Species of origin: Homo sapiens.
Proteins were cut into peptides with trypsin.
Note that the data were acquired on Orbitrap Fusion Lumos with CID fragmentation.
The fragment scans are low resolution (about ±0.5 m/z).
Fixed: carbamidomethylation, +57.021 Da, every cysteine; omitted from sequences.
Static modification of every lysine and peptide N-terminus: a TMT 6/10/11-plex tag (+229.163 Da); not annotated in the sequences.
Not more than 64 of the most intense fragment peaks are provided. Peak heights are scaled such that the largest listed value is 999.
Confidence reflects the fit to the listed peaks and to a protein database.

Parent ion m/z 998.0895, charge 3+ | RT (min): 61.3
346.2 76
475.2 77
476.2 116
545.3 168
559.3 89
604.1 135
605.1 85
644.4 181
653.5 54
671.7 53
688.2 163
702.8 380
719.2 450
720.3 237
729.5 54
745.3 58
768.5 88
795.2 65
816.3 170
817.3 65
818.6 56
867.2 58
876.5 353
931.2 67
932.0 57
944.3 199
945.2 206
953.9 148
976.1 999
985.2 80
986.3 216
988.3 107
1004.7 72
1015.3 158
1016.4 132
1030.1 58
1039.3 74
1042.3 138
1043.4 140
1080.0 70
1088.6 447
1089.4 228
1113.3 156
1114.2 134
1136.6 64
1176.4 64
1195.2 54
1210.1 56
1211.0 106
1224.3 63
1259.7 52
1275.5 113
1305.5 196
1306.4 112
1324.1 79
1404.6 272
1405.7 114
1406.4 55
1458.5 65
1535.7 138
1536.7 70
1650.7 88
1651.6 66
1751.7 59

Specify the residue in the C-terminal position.
It is arginine (R).

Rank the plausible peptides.
DTLEGAGDTSEVMDTQAGS[Phospho]VDEENGR
ID confidence: confident

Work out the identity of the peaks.
346.2 y3; 475.2 y4; 545.3 b9 2+; 559.3 b3; 604.1 y5; 671.7 y12 2+; 688.2 b4; 702.8 b12 2+; 719.2 y6; 720.3 y6 isotope; 729.5 y13 2+; 745.3 b5; 768.5 b13 2+; 816.3 b6; 817.3 b6 isotope; 876.5 b15 2+; 944.3 y9-H3PO4; 953.9 y18-H3PO4 2+; 976.1 b17 2+; 985.2 y8; 988.3 b8; 1015.3 y10-H3PO4; 1042.3 y9; 1080.0 y20-H2O 2+; 1088.6 b20-H3PO4 2+ or y20 2+; 1113.3 y10; 1114.2 y10 isotope; 1176.4 b10; 1195.2 b21 2+; 1211.0 b22-H3PO4 2+; 1224.3 y11-NH3; 1259.7 b22 2+; 1275.5 y25-H3PO4 2+ or b23-H3PO4 2+; 1305.5 b11; 1306.4 b11 isotope; 1324.1 b23 2+; 1404.6 b12; 1405.7 b12 isotope; 1535.7 b13; 1536.7 b13 isotope; 1650.7 b14; 1651.6 b14 isotope; 1751.7 b15

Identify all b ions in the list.
b3, b4, b5, b6, b8, b9, b10, b11, b12, b13, b14, b15, b17, b21, b22 and b23.

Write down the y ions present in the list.
y3, y4, y5, y6, y8, y9, y10, y12 and y13.